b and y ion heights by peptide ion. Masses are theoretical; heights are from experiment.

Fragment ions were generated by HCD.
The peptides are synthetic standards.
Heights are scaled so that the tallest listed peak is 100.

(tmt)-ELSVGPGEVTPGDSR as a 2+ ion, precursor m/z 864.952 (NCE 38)
175.119 17 y1
262.151 100 y2
359.213 60 b1
377.178 3 y3
434.199 2 y4
472.297 35 b2
531.252 29 y5
559.329 63 b3
632.300 8 y6
658.397 26 b4
715.419 26 b5
731.368 14 y7
860.411 2 y8
869.493 4 b7
917.432 3 y9
998.536 16 b8
1014.485 13 y10
1071.506 24 y11
1097.604 7 b9
1170.575 7 y12
1198.652 7 b10
1257.607 11 y13
1370.691 8 y14
1467.753 3 b13

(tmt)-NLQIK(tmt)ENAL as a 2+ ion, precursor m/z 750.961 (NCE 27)
344.213 27 b1
457.297 23 b2
528.352 20 b5++
585.356 21 b3
592.874 42 b6++
649.895 51 b7++
685.414 100 b8++
698.440 15 b4
803.482 18 y5
916.567 9 y6
1044.625 9 y7
1157.709 9 y8

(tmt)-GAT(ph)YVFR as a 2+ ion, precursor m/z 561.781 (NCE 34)
175.119 100 y1
287.192 9 b1
322.187 37 y2
358.229 17 b2
421.256 15 y3
539.243 6 b3
584.319 53 y4
702.306 2 b4
801.375 10 b5
948.443 4 b6

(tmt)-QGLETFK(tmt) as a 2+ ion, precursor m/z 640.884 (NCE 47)
358.229 100 b1
376.276 64 y1
415.250 99 b2
523.344 31 y2
528.334 43 b3
624.392 24 y3
657.377 46 b4
753.434 10 y4
758.425 12 b5
866.518 2 y5
905.493 3 b6
923.540 9 y6

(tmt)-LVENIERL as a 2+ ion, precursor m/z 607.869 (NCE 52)
132.102 8 y1
288.203 28 y2
343.254 100 b1
417.246 15 y3
442.323 66 b2
530.330 3 y4
571.365 78 b3
644.373 5 y5
685.408 53 b4
773.415 3 y6
798.492 2 b5
872.484 4 y7

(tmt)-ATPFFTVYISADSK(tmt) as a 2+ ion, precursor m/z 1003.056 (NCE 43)
301.207 100 b1
376.276 38 y1
402.255 90 b2
463.308 98 y2
578.335 15 y3
646.376 35 b4
649.372 11 y4
736.404 28 y5
793.445 20 b5
849.488 21 y6
894.492 31 b6
993.561 12 b7
1012.551 16 y7
1212.667 7 y9

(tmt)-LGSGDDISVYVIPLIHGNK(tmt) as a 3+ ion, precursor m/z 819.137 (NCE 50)
342.703 5 y4++
343.254 22 b1
376.276 20 y1
400.276 16 b2
487.308 7 b3
490.319 9 y2
544.329 5 b4
547.340 31 y3
659.356 27 b5
684.399 12 y4
774.383 100 b6
797.483 3 y5
887.467 14 b7
974.499 25 b8
1007.620 2 y7
1073.568 7 b9
1236.631 2 b10

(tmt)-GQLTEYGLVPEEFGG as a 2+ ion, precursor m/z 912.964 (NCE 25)
133.061 2 y2
280.129 4 y3
409.172 4 y4
528.334 2 b3
629.382 2 b4
635.267 84 y6
734.336 6 y7
758.425 6 b5
904.441 2 y9
921.488 5 b6
978.509 9 b7
1091.593 28 b8
1190.662 100 b9
1416.757 1 b11
1545.800 2 b12

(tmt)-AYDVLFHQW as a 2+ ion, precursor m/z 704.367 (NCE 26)
301.207 1 b1
333.156 13 y2
464.271 1 b2
470.215 17 y3
538.292 34 b7++
579.298 13 b3
602.322 100 b8++
617.283 5 y4
678.366 11 b4
730.367 2 y5
791.450 32 b5
829.436 5 y6
938.518 66 b6
1075.577 31 b7
1107.526 1 y8

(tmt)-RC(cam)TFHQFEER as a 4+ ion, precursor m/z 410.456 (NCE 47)
175.119 100 y1
193.639 20 b1++
273.655 18 b2++
304.162 77 y2
324.178 31 b3++
365.174 1 y8+++
386.271 15 b1
397.713 11 b4++
433.204 34 y3
466.242 6 b5++
530.271 6 b6++
546.302 2 b2
580.273 17 y4
647.350 11 b3
668.327 2 b8++
708.331 4 y5
794.418 8 b4

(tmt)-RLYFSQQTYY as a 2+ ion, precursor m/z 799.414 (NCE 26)
182.081 6 y1
345.145 15 y2
386.271 4 b1
446.192 3 y3
499.355 2 b2
512.792 9 b6++
574.251 2 y4
576.822 45 b7++
627.346 100 b8++
662.419 6 b3
708.877 92 b9++
809.487 12 b4
896.519 4 b5
1024.578 17 b6
1152.636 23 b7
1253.684 25 b8
1416.747 5 b9

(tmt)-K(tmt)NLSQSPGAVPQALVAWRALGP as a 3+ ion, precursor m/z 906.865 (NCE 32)
116.071 2 y1
173.092 5 y2
351.239 2 b2++
451.297 4 b4++
513.314 3 y5
515.326 12 b5++
558.843 33 b6++
587.428 4 b1
635.880 24 b8++
639.870 18 y12++
671.398 100 b9++
699.394 7 y6
720.932 94 b10++
769.459 2 b11++
770.431 17 y7
801.959 2 y16++
833.488 5 b12++
845.475 2 y17++
869.007 7 b13++
869.499 20 y8
925.549 2 b14++
982.583 9 y9
1029.646 6 b5
1053.620 15 y10
1116.678 13 b6
1181.679 7 y11
1278.732 78 y12
1341.789 8 b9
1377.800 4 y13
1440.858 15 b10
1505.859 2 y15
1602.911 4 y16

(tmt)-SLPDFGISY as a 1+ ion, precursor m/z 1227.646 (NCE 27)
317.202 20 b1
430.286 98 b2
527.339 4 b3
642.366 100 b4
789.434 34 b5
798.367 43 y7
846.456 34 b6
911.451 14 y8
959.540 67 b7
1046.572 28 b8